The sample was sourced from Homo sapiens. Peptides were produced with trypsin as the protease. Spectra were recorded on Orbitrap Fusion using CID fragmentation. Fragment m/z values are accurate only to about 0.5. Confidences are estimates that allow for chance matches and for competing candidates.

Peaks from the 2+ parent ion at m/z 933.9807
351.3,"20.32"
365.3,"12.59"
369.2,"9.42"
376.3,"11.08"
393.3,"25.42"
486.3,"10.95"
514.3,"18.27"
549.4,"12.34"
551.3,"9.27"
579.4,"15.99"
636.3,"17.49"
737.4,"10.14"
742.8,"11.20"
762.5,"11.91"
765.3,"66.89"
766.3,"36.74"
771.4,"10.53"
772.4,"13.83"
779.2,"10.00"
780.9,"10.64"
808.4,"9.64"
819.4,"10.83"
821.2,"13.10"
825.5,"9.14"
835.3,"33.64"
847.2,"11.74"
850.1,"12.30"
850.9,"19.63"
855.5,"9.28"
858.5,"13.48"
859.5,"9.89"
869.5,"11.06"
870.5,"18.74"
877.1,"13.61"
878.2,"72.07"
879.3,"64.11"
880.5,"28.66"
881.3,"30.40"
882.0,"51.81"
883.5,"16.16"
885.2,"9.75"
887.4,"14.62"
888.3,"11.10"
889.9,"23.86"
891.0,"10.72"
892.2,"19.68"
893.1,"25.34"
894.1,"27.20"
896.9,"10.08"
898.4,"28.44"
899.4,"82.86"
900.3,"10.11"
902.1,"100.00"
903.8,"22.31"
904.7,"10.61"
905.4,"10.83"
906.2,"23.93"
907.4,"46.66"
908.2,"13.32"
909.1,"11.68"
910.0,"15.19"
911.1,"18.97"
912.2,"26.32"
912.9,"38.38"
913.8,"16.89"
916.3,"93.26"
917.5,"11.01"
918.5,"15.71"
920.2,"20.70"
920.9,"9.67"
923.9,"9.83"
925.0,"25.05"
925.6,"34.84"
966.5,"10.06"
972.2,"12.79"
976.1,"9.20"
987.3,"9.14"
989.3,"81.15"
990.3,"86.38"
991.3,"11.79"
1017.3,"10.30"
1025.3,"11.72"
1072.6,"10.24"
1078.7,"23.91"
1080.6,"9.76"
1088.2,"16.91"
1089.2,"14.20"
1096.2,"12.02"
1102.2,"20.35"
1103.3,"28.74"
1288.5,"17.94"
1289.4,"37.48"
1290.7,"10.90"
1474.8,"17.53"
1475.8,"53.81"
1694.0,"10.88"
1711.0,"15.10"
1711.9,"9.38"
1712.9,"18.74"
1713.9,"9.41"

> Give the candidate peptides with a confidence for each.
(+229.16)-YWGEIPISSSQTNR [almost certain, 99%]

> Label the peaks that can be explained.
393.3: b1, 551.3: a2, 579.4: b2, 636.3: b3, 765.3: b4, 766.3: b4 13C, 779.2: y7, 878.2: b5, 892.2: y8, 925.0: p-H2O^2, 925.6: p-NH3^2, 989.3: y9, 1288.5: y12

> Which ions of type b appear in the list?
b1, b2, b3, b4 and b5.

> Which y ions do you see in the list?
y7, y8, y9 and y12.